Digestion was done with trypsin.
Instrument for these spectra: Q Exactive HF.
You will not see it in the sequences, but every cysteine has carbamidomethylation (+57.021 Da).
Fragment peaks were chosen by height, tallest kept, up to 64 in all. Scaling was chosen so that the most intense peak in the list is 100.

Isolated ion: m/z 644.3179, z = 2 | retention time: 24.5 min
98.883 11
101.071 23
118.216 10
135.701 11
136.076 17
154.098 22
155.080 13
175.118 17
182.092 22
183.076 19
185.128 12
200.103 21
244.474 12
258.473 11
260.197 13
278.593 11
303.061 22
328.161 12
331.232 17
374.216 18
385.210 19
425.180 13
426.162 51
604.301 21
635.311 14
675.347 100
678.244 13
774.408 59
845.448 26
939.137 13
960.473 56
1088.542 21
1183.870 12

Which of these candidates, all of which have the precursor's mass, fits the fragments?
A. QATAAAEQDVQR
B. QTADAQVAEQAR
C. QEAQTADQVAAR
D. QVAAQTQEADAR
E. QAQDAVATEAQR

Choice E (QAQDAVATEAQR). The matched b and y ions number 3 for A, 2 for B, 1 for C, 1 for D and 10 for E.

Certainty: 99%
Assigned peaks:
101.071  a1
175.118  y1
182.092  b2-18
183.076  b2-17
200.103  b2
328.161  b3
374.216  y3
425.180  b4-18
426.162  b4-17
604.301  y5
635.311  precursor-18(2+)
675.347  y6
774.408  y7
845.448  y8
960.473  y9
1088.542  y10